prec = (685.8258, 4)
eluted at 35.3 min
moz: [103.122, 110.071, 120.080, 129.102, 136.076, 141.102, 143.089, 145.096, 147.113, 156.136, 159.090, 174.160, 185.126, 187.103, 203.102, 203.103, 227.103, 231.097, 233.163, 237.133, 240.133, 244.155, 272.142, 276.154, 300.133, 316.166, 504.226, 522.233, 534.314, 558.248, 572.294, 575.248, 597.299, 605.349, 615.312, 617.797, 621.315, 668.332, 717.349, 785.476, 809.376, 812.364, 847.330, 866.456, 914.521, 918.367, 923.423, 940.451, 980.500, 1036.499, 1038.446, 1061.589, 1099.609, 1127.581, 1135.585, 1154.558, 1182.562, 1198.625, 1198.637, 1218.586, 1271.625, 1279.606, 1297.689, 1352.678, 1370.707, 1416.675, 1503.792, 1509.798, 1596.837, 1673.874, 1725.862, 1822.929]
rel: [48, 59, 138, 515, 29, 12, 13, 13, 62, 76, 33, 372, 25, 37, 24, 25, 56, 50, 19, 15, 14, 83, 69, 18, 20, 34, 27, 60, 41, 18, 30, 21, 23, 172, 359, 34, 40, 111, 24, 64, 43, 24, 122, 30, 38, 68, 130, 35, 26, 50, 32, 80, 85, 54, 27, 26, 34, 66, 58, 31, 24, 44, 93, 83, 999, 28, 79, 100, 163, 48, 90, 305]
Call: TEKDEEDAPESPDVHFEPVVTLEK, confident, 99%
Modified residues: none; Chemical formula: C119H182N28O46; Calculated monoisotopic mass: 2739.2763 Da; Precursor error: -0.8 ppm; Cleavages seen: 12 of 23; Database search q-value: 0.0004; Precursor neutral mass: 2739.274 Da; Residues whose order the peaks leave open: T1-E2, K3-D7, P12-V14, P18-L22
Interpreted peaks: imm. H = 110.071, imm. F = 120.080, y1-H2O = 129.102, y1 = 147.113, a2 = 203.102, b2 = 231.097, y4-NH3²⁺ = 237.133, y2 = 276.154, y7 = 785.476, b7 = 847.330, y8 = 914.521, b8 = 918.367, y9 = 1061.589, y21-H2O²⁺ = 1182.562, y10 = 1198.637, y13 = 1509.798, y14 = 1596.837, y15 = 1725.862, y16 = 1822.929

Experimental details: Protease: trypsin.